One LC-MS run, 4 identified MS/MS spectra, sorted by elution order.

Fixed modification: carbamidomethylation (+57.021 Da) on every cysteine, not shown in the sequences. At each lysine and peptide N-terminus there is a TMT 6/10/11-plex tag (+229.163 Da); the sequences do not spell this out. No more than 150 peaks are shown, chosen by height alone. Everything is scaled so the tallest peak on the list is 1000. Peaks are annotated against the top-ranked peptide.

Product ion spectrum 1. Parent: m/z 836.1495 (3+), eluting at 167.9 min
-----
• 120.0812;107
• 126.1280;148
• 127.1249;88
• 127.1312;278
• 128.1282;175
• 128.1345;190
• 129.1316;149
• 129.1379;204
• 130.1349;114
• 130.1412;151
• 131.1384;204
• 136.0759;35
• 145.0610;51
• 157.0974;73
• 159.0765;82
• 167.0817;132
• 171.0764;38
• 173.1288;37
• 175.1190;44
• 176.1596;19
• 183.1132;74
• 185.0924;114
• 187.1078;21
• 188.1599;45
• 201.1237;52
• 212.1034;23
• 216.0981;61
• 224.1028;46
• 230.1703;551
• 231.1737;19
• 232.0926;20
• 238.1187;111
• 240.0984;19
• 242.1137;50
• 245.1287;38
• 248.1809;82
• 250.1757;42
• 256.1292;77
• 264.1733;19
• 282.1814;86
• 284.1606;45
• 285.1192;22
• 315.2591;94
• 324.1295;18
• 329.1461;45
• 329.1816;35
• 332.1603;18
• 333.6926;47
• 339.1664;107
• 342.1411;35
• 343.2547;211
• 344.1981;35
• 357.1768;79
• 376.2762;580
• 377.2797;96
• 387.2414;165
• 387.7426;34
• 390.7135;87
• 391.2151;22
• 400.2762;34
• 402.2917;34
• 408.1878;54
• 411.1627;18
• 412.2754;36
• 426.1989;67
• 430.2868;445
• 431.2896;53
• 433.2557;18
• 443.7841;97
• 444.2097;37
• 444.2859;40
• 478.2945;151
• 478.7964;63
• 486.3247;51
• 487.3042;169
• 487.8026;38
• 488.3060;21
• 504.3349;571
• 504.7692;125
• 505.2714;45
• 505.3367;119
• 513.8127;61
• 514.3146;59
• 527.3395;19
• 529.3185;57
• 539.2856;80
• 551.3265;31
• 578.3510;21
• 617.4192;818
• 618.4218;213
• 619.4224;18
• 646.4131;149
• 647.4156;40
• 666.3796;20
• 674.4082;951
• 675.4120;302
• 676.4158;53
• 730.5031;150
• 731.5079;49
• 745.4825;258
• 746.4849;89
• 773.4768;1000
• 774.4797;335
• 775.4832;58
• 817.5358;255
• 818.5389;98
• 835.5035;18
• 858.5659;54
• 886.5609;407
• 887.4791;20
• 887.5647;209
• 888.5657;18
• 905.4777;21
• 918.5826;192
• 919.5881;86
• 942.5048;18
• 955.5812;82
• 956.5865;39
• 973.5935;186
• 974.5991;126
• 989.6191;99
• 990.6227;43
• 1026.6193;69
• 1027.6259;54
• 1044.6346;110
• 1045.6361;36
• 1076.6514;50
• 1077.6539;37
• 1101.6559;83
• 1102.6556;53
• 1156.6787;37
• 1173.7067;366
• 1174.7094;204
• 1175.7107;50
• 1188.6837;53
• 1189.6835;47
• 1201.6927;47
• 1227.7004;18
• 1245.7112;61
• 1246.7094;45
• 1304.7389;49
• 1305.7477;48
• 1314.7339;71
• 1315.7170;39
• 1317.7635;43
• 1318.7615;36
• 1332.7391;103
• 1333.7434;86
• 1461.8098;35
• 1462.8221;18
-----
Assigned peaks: b5 = 773.4768 | b4 = 674.4082 | y3 = 617.4192 | y1 = 376.2762 | y2 = 504.3349 | tag ion = 230.1703 | b2 = 430.2868 | b6 = 886.5609 | y9 = 1173.7067 | b5 isotope = 774.4797 | b4 isotope = 675.4120 | tag reporter = 127.1312 | a5 = 745.4825 | y5 = 817.5358 | y3 isotope = 618.4218 | b1 = 343.2547 | b6 isotope = 887.5647 | tag reporter = 129.1379 | y9 isotope = 1174.7094 | tag reporter = 131.1384 | y6 = 918.5826 | tag reporter = 128.1345 | b7 = 973.5935 | tag reporter = 128.1282 | y2-NH3 = 487.3042 | tag reporter = 130.1412 | y4 = 730.5031 | tag reporter = 129.1316 | a4 = 646.4131 | tag reporter = 126.1280 | int. SP-H2O = 167.0817 | b7 isotope = 974.5991 | y2 isotope = 505.3367 | tag reporter = 130.1349 | int. SP = 185.0924 | int. PSA-H2O = 238.1187 | b8 = 1044.6346 | imm. F = 120.0812 | b12 = 1332.7391 | y7 = 989.6191 | y5 isotope = 818.5389 | y1 isotope = 377.2797 | a1 = 315.2591 | a5 isotope = 746.4849 | tag reporter = 127.1249 | y6 isotope = 919.5881 | b12 isotope = 1333.7434 | b9 = 1101.6559 | int. SA = 159.0765 | b7-H2O = 955.5812 | int. PSAT = 357.1768 | int. PSA = 256.1292 | int. LS-H2O = 183.1132 | int. SP-CO = 157.0974 | b12-H2O = 1314.7339 | b8-H2O = 1026.6193 | int. SAG = 216.0981 | b11 = 1245.7112 | b5 2nd isotope = 775.4832 | a6 = 858.5659 | b8-H2O isotope = 1027.6259 | b9 isotope = 1102.6556 | b4 2nd isotope = 676.4158 | b2 isotope = 431.2896 | b10 = 1188.6837 | int. LS = 201.1237 | y2-H2O = 486.3247 | int. GS = 145.0610 | y8 = 1076.6514 | int. GSP = 242.1137 | y9 2nd isotope = 1175.7107 | y4 isotope = 731.5079 | a12 = 1304.7389 | a12 isotope = 1305.7477 | b10 isotope = 1189.6835 | int. GSP-H2O = 224.1028 | int. SGSP = 329.1461 | b11 isotope = 1246.7094 | y7 isotope = 990.6227 | y11 = 1317.7635 | a4 isotope = 647.4156 | b7-H2O isotope = 956.5865 | int. PF = 245.1287 | y9-NH3 = 1156.6787 | int. LS-CO = 173.1288 | int. PSATS = 444.2097 | y8 isotope = 1077.6539 | b8 isotope = 1045.6361 | b2-H2O = 412.2754 | y11 isotope = 1318.7615 | int. PFV = 344.1981 | int. LSAG = 329.1816 | y13 = 1461.8098 | a2 = 402.2917 | y2-NH3 isotope = 488.3060 | y9-H2O(2+) = 578.3510 | int. SGS = 232.0926 | b3 = 527.3395 | tag ion isotope = 231.1737 | b11-H2O = 1227.7004 | b6 2nd isotope = 888.5657 | int. SPF = 332.1603 | y3 2nd isotope = 619.4224 | y13 isotope = 1462.8221
Sequence: LSPFVLSAGSGSPSATSILQK picked at isotope +1
Confidence: 0.99
Lower-ranked matches: -
From protein: Synergin gamma (SYNRG, Q9UMZ2)
Neutral mass: 2505.427 Da (M+1 peak)
Order not shown by the fragments: none

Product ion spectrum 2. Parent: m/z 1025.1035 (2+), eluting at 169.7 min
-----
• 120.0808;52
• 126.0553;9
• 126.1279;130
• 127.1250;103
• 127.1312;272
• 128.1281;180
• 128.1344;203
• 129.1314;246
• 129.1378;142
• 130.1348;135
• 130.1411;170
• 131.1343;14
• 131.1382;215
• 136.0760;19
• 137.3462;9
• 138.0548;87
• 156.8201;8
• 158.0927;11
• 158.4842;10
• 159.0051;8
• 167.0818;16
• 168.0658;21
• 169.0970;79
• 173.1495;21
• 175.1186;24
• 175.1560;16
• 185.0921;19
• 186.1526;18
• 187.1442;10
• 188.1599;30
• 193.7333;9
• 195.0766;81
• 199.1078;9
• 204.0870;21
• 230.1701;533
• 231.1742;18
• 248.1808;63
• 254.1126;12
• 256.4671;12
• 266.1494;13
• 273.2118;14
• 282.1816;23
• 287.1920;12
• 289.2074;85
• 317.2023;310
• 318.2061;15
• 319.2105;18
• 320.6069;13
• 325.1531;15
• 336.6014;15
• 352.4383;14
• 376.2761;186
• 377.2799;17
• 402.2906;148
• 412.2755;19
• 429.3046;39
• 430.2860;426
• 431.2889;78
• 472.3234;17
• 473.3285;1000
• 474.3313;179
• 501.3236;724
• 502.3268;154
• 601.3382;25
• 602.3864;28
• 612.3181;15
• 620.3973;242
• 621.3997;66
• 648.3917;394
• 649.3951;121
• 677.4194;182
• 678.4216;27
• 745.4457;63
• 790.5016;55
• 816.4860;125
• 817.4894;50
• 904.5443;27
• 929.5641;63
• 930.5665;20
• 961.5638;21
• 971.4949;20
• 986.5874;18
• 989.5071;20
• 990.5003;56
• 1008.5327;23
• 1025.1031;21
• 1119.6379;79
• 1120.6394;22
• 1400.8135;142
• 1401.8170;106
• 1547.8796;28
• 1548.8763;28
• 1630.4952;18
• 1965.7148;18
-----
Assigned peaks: y2 = 473.3285 | b3 = 501.3236 | tag ion = 230.1701 | b2 = 430.2860 | b4 = 648.3917 | b1 = 317.2023 | tag reporter = 127.1312 | tag reporter = 129.1314 | y3 = 620.3973 | tag reporter = 131.1382 | tag reporter = 128.1344 | y1 = 376.2761 | y4 = 677.4194 | tag reporter = 128.1281 | y2 isotope = 474.3313 | tag reporter = 130.1411 | b3 isotope = 502.3268 | a2 = 402.2906 | y12 = 1400.8135 | tag reporter = 129.1378 | tag reporter = 130.1348 | tag reporter = 126.1279 | b6 = 816.4860 | b4 isotope = 649.3951 | y12 isotope = 1401.8170 | tag reporter = 127.1250 | a1 = 289.2074 | y9 = 1119.6379 | int. PA = 169.0970 | b2 isotope = 431.2889 | y3 isotope = 621.3997 | b5 = 745.4457 | b7 = 929.5641 | y5 = 790.5016 | imm. F = 120.0808 | b6 isotope = 817.4894 | y3-H2O = 602.3864 | y13 isotope = 1548.8763 | y13 = 1547.8796 | y6 = 904.5443 | y4 isotope = 678.4216 | int. PAI = 282.1816 | y9 isotope = 1120.6394 | y7 = 961.5638 | b7 isotope = 930.5665 | b2-H2O = 412.2755 | b8 = 986.5874 | tag ion isotope = 231.1742 | y1 isotope = 377.2799 | b1 isotope = 318.2061 | tag reporter = 131.1343
Sequence: SIAFPAIGTGNLGFPK picked at isotope +1
Confidence: 0.99
Lower-ranked matches: -
From protein: Protein mono-ADP-ribosyltransferase PARP14 (PARP14, Q460N5)
Neutral mass: 2048.192 Da (M+1 peak)
Order not shown by the fragments: none

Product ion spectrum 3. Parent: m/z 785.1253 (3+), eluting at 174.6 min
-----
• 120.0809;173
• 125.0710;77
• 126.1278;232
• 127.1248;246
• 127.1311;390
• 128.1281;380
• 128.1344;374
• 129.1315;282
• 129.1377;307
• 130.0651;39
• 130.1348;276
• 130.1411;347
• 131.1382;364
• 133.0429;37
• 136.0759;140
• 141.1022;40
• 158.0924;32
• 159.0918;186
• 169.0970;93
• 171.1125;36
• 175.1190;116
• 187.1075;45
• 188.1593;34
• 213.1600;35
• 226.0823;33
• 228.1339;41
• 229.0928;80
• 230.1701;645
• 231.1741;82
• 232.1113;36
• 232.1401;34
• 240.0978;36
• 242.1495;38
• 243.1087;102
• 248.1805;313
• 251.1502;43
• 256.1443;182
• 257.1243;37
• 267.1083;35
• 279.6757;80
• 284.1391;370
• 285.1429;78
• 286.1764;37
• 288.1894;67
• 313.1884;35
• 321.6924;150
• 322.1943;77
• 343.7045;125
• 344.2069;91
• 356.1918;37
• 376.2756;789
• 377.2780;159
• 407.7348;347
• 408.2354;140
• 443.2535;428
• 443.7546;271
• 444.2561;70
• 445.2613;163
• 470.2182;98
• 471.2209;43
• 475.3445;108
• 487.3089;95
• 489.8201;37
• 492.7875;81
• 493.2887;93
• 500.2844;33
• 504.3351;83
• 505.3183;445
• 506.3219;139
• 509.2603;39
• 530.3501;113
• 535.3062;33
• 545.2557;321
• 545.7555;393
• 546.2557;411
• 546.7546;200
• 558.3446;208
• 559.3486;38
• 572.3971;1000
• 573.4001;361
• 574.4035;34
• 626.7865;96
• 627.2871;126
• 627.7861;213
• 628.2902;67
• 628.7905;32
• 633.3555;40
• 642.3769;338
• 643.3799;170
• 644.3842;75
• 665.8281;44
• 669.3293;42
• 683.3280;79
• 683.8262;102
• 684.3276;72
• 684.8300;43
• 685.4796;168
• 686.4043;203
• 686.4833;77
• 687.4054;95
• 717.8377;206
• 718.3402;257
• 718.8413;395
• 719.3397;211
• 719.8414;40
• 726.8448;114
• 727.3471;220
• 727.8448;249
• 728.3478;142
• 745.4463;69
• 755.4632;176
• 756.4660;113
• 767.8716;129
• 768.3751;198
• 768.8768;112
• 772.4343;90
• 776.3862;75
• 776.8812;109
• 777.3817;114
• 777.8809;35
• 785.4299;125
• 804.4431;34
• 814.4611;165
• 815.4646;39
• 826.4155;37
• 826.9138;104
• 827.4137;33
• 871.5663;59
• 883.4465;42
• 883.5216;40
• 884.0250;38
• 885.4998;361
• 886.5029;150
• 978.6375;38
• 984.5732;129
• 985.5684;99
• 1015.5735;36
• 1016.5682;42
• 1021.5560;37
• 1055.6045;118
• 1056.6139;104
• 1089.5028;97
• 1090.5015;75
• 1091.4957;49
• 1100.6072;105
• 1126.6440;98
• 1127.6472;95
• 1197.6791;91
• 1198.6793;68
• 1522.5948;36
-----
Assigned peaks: y3 = 572.3971 | y1 = 376.2756 | tag ion = 230.1701 | tag reporter = 127.1311 | tag reporter = 128.1281 | tag reporter = 128.1344 | tag reporter = 131.1382 | b6 = 885.4998 | y3 isotope = 573.4001 | tag reporter = 130.1411 | tag reporter = 129.1377 | tag reporter = 129.1315 | tag reporter = 130.1348 | tag reporter = 127.1248 | tag reporter = 126.1278 | b3 = 558.3446 | b4 = 686.4043 | imm. W = 159.0918 | y4 = 685.4796 | b5 = 814.4611 | b2 = 445.2613 | y1 isotope = 377.2780 | b6 isotope = 886.5029 | b7 = 984.5732 | b8 = 1055.6045 | a3 = 530.3501 | y2 = 475.3445 | b8 isotope = 1056.6139 | b7 isotope = 985.5684 | b9 = 1126.6440 | int. PWW = 470.2182 | b4 isotope = 687.4054 | b9 isotope = 1127.6472 | b10 = 1197.6791 | tag ion isotope = 231.1741 | y4 isotope = 686.4833 | b10 isotope = 1198.6793 | y5 = 871.5663 | int. PWW isotope = 471.2209 | b5 isotope = 815.4646 | int. AVA = 242.1495 | b3 isotope = 559.3486 | int. NIQ = 356.1918 | int. AVAA = 313.1884 | y3 2nd isotope = 574.4035
Sequence: TNIQQAVAAAPWWLPVK picked at isotope +2
Confidence: 0.99
Lower-ranked matches: -
From protein: Formylglycine-generating enzyme (SUMF1, Q8NBK3)
Neutral mass: 2352.354 Da (M+2 peak)
Order not shown by the fragments: T1-N2, P11-W12

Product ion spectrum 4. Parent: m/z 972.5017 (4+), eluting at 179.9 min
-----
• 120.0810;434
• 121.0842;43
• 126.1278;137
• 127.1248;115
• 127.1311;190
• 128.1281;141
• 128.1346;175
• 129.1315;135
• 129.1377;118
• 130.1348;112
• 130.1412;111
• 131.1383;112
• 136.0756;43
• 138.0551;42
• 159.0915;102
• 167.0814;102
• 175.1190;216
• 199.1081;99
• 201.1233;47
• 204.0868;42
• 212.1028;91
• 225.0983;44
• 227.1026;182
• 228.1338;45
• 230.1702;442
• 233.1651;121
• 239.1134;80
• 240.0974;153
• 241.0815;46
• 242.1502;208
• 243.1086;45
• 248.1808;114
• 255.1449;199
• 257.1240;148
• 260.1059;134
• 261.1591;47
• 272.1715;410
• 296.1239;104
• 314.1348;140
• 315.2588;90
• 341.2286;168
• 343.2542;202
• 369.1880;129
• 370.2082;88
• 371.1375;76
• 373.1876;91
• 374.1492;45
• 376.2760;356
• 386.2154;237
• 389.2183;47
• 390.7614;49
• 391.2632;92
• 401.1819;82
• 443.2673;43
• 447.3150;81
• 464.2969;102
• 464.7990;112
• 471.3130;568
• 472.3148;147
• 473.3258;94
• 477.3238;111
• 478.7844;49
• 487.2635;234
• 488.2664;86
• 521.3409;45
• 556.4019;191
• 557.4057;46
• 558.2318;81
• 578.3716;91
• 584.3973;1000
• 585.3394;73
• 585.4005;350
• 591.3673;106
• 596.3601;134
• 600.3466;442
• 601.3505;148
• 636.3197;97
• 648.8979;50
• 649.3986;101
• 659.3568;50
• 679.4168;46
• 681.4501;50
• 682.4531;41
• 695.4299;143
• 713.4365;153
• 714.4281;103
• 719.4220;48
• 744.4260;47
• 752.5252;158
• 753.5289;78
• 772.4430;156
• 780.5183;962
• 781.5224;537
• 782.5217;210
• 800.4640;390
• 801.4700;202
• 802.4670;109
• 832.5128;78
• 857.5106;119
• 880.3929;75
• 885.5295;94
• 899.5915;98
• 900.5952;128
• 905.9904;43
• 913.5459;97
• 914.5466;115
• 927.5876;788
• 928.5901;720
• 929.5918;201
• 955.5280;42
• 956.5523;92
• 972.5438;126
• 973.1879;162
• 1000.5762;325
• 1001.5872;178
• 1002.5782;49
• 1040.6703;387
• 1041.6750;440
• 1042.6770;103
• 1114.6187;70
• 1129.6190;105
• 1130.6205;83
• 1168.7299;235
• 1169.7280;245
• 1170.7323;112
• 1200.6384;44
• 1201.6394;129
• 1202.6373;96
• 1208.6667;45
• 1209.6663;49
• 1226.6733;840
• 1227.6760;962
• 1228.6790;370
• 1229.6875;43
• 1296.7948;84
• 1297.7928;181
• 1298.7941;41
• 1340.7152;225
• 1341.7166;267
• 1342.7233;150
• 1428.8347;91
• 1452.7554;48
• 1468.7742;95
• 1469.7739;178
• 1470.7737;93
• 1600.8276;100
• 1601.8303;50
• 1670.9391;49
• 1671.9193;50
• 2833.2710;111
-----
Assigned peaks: tag ion = 230.1702 | imm. F = 120.0810 | y1 = 376.2760 | tag reporter = 127.1311 | tag reporter = 128.1346 | b5 = 772.4430 | tag reporter = 128.1281 | tag reporter = 126.1278 | tag reporter = 129.1315 | b9 isotope = 1201.6394 | tag reporter = 129.1377 | tag reporter = 127.1248 | tag reporter = 131.1383 | tag reporter = 130.1348 | y2 = 477.3238 | tag reporter = 130.1412 | b9 2nd isotope = 1202.6373 | b6 = 885.5295 | y3 = 578.3716 | b4 = 659.3568 | y4 = 679.4168 | b9 = 1200.6384 | imm. F isotope = 121.0842 | y6 = 955.5280
Sequence: ENVSILAEDLEGSLASSVAGPNSESMIFETTTK picked at isotope +2
Confidence: 0.85
Lower-ranked matches: -
From protein: Nuclear pore complex protein Nup133 (NUP133, Q8WUM0)
Neutral mass: 3885.978 Da (M+2 peak)
Order not shown by the fragments: E1-S4, A7-D9, L10-I27, F28-E29

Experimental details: Organism(s): Homo sapiens. Experimental condition: material: lung tissue; clinical group: never-smoker lung adenocarcinoma without EGFR or ALK alteration; extract: tryptic peptides, high-pH reversed-phase fraction, global proteome; fraction: 4. Digestion enzyme: trypsin. Acquisition: HCD on Q Exactive.